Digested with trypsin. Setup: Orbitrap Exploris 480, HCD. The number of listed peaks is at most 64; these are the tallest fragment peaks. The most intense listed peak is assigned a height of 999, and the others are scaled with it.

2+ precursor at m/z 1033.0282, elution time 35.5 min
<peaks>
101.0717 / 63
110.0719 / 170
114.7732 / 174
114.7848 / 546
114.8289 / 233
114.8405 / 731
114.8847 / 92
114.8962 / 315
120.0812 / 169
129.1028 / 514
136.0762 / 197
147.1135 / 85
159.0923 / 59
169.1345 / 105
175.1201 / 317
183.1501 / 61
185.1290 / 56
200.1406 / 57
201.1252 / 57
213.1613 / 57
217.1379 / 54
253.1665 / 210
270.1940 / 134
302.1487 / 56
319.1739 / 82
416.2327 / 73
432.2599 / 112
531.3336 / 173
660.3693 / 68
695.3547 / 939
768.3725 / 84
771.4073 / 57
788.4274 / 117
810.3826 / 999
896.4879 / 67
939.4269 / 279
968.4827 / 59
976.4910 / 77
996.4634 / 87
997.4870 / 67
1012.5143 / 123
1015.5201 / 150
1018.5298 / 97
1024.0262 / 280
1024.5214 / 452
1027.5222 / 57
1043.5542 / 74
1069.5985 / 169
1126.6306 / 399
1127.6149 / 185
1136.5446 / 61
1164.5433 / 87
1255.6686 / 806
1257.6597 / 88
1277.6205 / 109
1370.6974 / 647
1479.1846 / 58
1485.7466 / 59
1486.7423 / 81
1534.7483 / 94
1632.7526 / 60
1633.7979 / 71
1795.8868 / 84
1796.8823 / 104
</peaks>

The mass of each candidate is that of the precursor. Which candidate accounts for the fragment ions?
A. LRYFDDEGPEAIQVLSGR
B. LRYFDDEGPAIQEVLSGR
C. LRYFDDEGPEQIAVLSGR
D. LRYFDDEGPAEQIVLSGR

Answer: B

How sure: 99%
Marked peaks:
* 101.0717 = immonium Q
* 120.0812 = immonium F
* 136.0762 = immonium Y
* 175.1201 = y1
* 185.1290 = AI internal
* 201.1252 = LS internal
* 213.1613 = VL internal
* 253.1665 = b2-NH3
* 270.1940 = b2
* 302.1487 = y3-NH3
* 319.1739 = y3
* 416.2327 = b3-NH3
* 432.2599 = y4
* 531.3336 = y5
* 660.3693 = y6
* 695.3547 = b5
* 771.4073 = y7-NH3
* 788.4274 = y7
* 810.3826 = b6
* 939.4269 = b7
* 976.4910 = y17 2+
* 1024.0262 = parent-H2O 2+
* 1024.5214 = parent-NH3 2+
* 1069.5985 = y10
* 1126.6306 = y11
* 1136.5446 = a10
* 1164.5433 = b10
* 1255.6686 = y12
* 1277.6205 = b11
* 1370.6974 = y13
* 1485.7466 = y14
* 1486.7423 = y14 13C
* 1534.7483 = b13
* 1633.7979 = b14